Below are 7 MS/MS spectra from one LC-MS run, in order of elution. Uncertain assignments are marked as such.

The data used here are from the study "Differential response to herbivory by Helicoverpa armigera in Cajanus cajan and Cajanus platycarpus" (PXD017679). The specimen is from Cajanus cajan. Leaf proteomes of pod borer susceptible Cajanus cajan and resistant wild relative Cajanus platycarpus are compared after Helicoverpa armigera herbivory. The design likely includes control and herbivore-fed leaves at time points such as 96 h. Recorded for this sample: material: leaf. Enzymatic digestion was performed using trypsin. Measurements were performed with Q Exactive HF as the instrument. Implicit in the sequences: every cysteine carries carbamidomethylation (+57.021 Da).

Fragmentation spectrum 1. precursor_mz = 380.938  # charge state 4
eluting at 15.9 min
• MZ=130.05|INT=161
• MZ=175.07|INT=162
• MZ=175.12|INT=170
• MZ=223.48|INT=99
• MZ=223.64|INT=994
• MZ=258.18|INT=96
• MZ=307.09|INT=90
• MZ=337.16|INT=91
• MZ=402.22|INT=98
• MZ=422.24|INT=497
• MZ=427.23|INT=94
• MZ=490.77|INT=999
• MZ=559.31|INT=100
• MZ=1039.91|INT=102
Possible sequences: {"DSNSHHAQEALRR": "high"}
Chemical formula: C60H97N25O22
Residues the ladder does not order: D1-N3, A7-E9, A10-R12
Fragment matches:
  175.12 y_1
  258.18 y_4^2
  422.24 y_7^2
  490.77 y_8^2
  559.31 y_9^2
  402.22 y_10^3
  175.07 a_2
  337.16 internal HAQ

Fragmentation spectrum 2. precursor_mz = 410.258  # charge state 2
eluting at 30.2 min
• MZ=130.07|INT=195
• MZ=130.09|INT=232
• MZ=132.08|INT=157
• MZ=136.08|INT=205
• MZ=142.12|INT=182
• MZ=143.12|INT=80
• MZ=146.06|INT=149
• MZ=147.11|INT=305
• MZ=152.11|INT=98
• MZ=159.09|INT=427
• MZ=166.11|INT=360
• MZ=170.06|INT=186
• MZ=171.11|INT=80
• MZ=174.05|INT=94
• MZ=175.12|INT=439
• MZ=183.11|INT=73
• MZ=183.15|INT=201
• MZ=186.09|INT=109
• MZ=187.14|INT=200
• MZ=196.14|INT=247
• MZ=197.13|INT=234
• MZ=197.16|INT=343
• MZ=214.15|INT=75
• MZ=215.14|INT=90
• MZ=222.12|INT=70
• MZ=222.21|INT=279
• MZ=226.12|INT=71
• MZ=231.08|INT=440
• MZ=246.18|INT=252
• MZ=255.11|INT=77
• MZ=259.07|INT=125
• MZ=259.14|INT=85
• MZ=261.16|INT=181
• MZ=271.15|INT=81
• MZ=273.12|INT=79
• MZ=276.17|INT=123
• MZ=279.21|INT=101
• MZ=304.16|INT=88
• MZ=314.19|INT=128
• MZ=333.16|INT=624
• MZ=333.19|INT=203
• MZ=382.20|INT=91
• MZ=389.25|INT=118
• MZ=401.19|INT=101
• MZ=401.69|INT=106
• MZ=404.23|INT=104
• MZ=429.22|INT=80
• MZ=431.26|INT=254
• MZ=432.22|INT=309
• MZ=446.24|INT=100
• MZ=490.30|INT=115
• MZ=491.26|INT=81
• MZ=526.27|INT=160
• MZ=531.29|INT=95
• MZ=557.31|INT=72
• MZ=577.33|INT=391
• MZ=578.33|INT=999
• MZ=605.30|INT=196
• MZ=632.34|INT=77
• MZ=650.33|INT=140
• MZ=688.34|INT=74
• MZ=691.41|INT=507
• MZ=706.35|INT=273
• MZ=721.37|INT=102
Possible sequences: {"KIFGQVK": "medium"}
Fragment matches:
  147.11 y_1
  246.18 y_2
  431.26 y_4
  578.33 y_5
  691.41 y_6
  389.25 b_3
  130.09 y_1-17
  557.31 b_5-17
  333.16 internal FGQ
  432.22 internal FGQV
  446.24 internal IFGQ

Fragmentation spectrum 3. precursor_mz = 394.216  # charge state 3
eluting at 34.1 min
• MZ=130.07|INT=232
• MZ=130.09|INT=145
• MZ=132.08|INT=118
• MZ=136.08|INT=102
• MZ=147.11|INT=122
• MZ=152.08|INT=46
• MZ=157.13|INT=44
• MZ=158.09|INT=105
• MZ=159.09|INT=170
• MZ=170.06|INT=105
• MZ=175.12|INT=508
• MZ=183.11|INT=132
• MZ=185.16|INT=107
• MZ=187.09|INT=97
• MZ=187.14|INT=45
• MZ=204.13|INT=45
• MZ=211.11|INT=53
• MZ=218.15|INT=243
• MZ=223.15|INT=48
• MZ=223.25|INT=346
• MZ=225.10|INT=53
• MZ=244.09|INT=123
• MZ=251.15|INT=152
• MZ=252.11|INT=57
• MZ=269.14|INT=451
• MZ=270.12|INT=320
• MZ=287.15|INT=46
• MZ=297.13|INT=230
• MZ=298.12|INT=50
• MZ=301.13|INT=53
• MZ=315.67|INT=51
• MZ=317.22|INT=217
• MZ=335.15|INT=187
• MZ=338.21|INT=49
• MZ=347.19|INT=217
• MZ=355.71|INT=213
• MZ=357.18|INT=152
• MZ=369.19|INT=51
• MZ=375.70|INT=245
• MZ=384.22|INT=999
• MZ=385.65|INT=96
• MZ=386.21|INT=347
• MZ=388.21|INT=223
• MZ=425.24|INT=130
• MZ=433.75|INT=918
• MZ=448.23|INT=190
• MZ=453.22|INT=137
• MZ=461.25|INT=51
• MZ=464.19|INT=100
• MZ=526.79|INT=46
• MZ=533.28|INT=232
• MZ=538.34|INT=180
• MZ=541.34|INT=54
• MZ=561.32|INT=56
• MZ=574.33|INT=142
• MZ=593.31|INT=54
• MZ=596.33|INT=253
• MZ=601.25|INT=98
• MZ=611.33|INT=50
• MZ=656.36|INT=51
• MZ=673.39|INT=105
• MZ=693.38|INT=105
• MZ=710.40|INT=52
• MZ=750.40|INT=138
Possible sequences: {"QWVGPARPNR": "high"}
Chemical formula: C52H81N19O13
Residues the ladder does not order: P5-R7, P8-N9
Fragment matches:
  175.12 y_1
  386.21 y_3
  355.71 y_6^2
  384.22 y_7^2
  433.75 y_8^2
  526.79 y_9^2
  158.09 y_1-17
  369.19 y_3-17
  596.33 y_5-17
  693.38 y_6-17
  347.19 y_6-17^2
  750.40 y_7-17
  375.70 y_7-17^2
  425.24 y_8-17^2
  297.13 b_2-18
  298.12 b_2-17
  453.22 b_4-18
  287.15 a_2
  388.21 parent-18^3
  159.09 imm. W

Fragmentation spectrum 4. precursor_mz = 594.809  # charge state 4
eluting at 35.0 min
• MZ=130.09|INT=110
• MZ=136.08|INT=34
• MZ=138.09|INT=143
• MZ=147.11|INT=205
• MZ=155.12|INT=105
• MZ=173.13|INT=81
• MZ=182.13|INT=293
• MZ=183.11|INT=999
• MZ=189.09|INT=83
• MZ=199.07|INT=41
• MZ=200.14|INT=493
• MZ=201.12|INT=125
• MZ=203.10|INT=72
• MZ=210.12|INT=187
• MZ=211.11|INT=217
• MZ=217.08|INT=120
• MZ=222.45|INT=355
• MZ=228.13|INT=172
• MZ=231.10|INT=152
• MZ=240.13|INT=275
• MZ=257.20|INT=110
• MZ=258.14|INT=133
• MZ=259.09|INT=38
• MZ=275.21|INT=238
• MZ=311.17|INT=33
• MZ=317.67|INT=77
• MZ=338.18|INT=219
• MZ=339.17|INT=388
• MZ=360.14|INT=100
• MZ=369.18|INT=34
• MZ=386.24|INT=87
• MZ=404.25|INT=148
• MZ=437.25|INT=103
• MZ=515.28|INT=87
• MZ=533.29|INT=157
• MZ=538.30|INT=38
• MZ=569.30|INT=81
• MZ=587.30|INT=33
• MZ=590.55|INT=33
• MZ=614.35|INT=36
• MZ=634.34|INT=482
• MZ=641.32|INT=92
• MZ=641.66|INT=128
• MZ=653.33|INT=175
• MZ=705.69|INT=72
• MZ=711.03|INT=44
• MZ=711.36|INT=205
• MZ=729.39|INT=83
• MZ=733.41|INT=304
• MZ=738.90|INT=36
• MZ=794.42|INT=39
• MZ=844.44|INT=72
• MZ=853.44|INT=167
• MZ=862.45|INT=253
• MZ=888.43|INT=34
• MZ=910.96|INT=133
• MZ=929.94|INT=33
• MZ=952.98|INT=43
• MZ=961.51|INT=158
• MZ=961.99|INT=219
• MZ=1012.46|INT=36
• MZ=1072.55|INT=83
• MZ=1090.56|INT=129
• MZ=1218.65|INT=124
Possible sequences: {"LSISNCPQLQYLFTSFMAKK": "low"}
Fragment matches:
  147.11 y_1
  275.21 y_2
  738.90 y_12^2
  201.12 b_2
  515.28 b_5
  130.09 y_1-17
  257.20 y_2-18
  794.42 y_7-18
  183.11 b_2-18
  173.13 a_2
  590.55 parent-17^4
  136.08 imm. Y

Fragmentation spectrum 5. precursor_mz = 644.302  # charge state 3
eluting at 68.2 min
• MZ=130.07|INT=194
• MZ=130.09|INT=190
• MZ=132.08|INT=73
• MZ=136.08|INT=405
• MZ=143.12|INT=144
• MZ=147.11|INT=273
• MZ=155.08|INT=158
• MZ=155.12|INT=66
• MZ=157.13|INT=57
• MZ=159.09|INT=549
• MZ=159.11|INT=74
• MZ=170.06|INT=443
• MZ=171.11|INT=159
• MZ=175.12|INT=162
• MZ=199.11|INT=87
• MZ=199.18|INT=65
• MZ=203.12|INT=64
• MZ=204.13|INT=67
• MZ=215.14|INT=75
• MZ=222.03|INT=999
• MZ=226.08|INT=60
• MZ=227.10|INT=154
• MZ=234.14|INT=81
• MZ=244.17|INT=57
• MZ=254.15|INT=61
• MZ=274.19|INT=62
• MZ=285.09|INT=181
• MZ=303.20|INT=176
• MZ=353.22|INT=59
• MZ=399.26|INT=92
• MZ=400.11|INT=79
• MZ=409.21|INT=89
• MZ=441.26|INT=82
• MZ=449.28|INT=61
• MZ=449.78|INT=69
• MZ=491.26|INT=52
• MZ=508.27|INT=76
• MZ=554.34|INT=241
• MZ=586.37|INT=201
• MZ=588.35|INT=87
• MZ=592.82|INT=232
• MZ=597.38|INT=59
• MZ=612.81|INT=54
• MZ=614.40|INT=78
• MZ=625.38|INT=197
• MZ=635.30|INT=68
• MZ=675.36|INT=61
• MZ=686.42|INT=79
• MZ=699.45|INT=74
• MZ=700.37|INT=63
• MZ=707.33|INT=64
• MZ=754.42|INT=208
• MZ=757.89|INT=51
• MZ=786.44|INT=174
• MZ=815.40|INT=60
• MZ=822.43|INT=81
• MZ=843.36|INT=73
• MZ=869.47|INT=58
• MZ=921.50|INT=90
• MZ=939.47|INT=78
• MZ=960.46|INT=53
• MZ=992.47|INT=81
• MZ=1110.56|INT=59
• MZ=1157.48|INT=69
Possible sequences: {"WDDDNTPERVDWVGVK": "high"}
Chemical formula: C85H123N23O29
Residues the ladder does not order: W1-D2, N5-T6, P7-D11, W12-V13
Fragment matches:
  147.11 y_1
  303.20 y_3
  588.35 y_5
  592.82 y_10^2
  700.37 y_12^2
  757.89 y_13^2
  815.40 y_14^2
  843.36 b_14^2
  130.09 y_1-17
  159.09 imm. W

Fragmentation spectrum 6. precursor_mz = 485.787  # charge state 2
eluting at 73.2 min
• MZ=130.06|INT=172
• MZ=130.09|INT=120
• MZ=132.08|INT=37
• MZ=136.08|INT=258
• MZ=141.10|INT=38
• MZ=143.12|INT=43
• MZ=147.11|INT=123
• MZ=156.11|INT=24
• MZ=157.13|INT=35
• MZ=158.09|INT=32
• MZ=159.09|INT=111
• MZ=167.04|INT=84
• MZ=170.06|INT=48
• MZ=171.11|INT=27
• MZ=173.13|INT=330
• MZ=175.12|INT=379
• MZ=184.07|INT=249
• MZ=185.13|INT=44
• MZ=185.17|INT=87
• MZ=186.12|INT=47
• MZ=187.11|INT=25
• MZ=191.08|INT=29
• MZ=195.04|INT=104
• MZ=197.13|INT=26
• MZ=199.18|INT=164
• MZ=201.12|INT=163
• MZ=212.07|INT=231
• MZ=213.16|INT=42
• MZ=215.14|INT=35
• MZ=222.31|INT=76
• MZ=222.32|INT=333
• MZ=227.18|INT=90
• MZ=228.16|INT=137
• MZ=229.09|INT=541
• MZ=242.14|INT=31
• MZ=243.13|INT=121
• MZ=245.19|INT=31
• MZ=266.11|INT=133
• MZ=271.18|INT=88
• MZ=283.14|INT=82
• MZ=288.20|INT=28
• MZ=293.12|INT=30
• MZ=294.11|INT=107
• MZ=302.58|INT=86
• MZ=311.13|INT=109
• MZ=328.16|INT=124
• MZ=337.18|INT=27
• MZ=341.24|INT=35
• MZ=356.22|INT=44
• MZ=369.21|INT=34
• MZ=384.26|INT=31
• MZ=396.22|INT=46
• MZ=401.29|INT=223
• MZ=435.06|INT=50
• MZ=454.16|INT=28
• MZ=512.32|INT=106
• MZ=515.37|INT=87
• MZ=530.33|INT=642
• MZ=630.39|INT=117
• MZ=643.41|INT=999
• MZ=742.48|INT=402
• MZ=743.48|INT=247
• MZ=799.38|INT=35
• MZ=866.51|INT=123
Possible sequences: {"NNLDILLR": "low"}
Fragment matches:
  175.12 y_1
  288.20 y_2
  401.29 y_3
  742.48 y_6
  229.09 b_2
  158.09 y_1-17
  271.18 y_2-17
  384.26 y_3-17
  212.07 b_2-17

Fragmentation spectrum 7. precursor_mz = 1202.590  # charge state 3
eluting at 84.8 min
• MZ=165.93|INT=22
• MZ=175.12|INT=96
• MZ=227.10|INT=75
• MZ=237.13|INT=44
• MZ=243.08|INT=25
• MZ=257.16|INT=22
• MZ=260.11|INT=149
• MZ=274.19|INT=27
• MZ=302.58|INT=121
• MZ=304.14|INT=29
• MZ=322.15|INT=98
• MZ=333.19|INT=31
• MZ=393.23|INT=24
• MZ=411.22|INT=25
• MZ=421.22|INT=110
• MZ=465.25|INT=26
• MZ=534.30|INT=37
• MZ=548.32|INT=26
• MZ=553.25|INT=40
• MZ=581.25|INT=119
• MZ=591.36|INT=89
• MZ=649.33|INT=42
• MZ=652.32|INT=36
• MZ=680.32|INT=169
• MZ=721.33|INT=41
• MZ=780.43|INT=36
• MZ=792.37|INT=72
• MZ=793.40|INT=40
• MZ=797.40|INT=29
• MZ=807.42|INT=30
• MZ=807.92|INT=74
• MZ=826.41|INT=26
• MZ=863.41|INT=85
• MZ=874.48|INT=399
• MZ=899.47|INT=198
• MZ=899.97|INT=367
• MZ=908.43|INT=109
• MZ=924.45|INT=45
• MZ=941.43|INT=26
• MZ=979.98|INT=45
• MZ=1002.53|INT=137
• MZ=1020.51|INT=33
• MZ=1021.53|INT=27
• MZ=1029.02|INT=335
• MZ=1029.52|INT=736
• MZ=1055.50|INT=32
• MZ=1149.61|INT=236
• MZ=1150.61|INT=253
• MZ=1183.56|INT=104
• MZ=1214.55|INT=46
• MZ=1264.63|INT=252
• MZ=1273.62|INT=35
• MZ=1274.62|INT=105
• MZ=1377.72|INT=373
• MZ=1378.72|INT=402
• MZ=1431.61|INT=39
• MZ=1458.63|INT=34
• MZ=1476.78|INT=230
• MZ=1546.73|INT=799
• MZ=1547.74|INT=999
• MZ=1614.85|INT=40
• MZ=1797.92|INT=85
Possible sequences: unknown